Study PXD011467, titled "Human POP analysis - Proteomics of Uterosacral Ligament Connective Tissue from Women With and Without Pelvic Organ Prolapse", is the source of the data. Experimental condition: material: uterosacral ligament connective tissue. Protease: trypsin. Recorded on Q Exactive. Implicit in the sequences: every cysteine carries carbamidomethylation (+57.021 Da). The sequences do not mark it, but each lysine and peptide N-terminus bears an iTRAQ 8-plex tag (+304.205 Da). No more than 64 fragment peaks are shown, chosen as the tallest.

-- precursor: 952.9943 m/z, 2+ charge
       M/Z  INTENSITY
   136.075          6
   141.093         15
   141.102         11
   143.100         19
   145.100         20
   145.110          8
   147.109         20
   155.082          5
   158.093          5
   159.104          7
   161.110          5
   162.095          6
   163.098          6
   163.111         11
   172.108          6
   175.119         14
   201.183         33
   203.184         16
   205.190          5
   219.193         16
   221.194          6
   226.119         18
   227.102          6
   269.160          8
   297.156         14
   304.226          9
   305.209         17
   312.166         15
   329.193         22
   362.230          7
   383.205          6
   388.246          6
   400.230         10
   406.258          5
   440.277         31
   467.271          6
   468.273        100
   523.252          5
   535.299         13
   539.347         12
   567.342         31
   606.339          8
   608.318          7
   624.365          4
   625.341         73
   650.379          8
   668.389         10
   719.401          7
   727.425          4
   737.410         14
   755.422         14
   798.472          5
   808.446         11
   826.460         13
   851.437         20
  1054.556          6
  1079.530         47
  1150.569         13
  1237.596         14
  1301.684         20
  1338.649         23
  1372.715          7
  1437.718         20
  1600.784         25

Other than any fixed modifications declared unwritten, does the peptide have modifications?
None.

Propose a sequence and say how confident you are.
* YVTSAPMPEPQAPGR (0.99)

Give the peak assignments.
468.273	b1
625.341	y6
1079.530	y10
567.342	b2
440.277	a1
1338.649	y13
329.193	y3
1437.718	y14
851.437	y8
226.119	internal PQ
312.166	y3-NH3
1237.596	y12
737.410	b4-H2O
297.156	internal PQA
175.119	y1
755.422	b4
826.460	b5
1150.569	y11
539.347	a2
808.446	b5-H2O
668.389	b3
400.230	y4
650.379	b3-H2O
608.318	y6-NH3
227.102	internal PE
1054.556	b7
136.075	imm. Y
383.205	y4-NH3
155.082	internal PG
523.252	internal PEPQA
158.093	y1-NH3
727.425	a4

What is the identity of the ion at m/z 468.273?
mz=468.273; ion=b1; description=the first residue (Y), charge 1+

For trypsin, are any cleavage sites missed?
Count: 0.